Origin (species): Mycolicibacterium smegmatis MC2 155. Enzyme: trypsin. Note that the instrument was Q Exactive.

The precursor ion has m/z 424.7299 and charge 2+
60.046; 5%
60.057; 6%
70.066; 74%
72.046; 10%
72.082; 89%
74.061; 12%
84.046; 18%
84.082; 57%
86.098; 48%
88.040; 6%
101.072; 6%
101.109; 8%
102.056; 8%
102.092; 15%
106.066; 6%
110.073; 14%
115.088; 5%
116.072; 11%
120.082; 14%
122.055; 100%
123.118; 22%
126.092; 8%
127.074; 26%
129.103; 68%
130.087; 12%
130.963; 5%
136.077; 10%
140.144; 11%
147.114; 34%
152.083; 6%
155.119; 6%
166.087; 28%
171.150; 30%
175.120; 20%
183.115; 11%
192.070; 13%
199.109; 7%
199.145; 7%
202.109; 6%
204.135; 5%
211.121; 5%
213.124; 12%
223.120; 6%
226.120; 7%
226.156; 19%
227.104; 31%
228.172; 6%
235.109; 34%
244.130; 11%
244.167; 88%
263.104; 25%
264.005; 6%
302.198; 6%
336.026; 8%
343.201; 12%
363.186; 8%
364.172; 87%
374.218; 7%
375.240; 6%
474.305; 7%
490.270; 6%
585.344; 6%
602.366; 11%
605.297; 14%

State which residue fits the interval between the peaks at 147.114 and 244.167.
The separation is 97.053, consistent with proline (P) at residue mass 97.053.

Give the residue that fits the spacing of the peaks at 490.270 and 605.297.
The difference is 115.027, which corresponds to aspartate (D), residue mass 115.027.

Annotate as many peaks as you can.
147.11	y1
244.17	y2
263.10	b2
490.27	b4
605.30	b5
129.10	y1-H2O
130.09	y1-NH3
226.16	y2-H2O
88.04	a1
235.11	a2
343.20	int. VKD
375.24	int. FVK
70.07	imm(P)
72.08	imm(V)
84.08	imm(K-NH3)
101.11	imm(K)
120.08	imm(F)

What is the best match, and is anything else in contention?
DFVKDPK (confidence 90%)

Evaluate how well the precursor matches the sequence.
Calculated m/z: 424.7293; error: +1.5 ppm.

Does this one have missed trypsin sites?
The enzyme failed to cut after K4, giving a count of 1.